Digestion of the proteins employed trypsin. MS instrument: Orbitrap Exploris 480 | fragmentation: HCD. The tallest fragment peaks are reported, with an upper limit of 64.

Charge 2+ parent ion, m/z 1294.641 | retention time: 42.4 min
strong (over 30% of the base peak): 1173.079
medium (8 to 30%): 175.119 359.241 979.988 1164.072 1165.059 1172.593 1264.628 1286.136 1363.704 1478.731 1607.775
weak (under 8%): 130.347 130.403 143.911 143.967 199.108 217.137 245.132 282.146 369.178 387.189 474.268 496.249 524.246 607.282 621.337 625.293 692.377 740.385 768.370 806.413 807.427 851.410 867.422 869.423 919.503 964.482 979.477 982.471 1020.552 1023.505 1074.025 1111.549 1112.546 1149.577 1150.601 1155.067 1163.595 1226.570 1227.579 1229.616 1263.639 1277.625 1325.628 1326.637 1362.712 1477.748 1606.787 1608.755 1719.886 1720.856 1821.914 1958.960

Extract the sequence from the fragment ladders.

The precursor is at m/z 1294.641, its charge is 2+, and its neutral mass is 2587.267 Da.

y series, C-terminal end first, starting from the mass of water plus a proton (19.018):
y1 175.119: +156.101 = R
y3 359.241: +184.122 = a mass that would fit A + L/I
y4 474.268: +115.027 = D
y5 621.337: +147.069 = F
y6 692.377: +71.040 = A
y7 806.413: +114.036 = N
y8 919.503: +113.090 = L/I
y9 1020.552: +101.049 = T
y10 1149.577: +129.025 = E
y11 1263.639: +114.062 = N
y12 1362.712: +99.073 = V
y13 1477.748: +115.036 = D
y14 1606.787: +129.039 = E
y15 1719.886: +113.099 = L/I
What is left from the last y ion to MH+: 868.39 = a gap (residues unknown)

b series (read from the N-terminus; start 1.007, a proton):
b2 245.132: +244.125 = a mass that would fit F + P, or L/I + M
b(n) 768.370: +523.238 = a gap (residues unknown)
b(n) 869.423: +101.053 = T
b(n) 1111.549: +242.126 = a mass that would fit E + L/I, or K + N
b(n) 1226.570: +115.021 = D
b(n) 1325.628: +99.058 = V

What the steps support is [244.125 Da][523.238 Da]TLEDVNETLNAFD[184.122 Da]R; they leave the rest open. Read L as L or I.

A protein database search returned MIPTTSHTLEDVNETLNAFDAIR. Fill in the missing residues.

MI accounts for the 244.125 gap (calc. 244.125).
PTTSH accounts for the 523.238 gap (calc. 523.239).
AI accounts for the 184.122 gap (calc. 184.121).
Peptide mass: 2587.259 Da (calculated).

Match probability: 99%
Marked peaks:
1164.072	y(21)-NH3 2+
1286.136	parent-NH3 2+
359.241	y(3)
1172.593	y(21) 2+
1363.704	y(12) 13C
175.119	y(1)
1263.639	y(11)
869.423	b(8)
217.137	a(2)
1362.712	y(12)
768.370	b(7)
1477.748	y(13)
1020.552	y(9)
806.413	y(7)
524.246	int PTTSH
692.377	y(6)
1606.787	y(14)
1227.579	b(11) 13C
474.268	y(4)
1112.546	b(10) 13C
1226.570	b(11)
1719.886	y(15)
1111.549	b(10)
245.132	b(2)
1326.637	b(12) 13C
621.337	y(5)
919.503	y(8)
1149.577	y(10)
979.477	y(17) 2+
1325.628	b(12)
387.189	int PTTS
964.482	b(9)-H2O
851.410	b(8)-H2O
625.293	int PTTSHT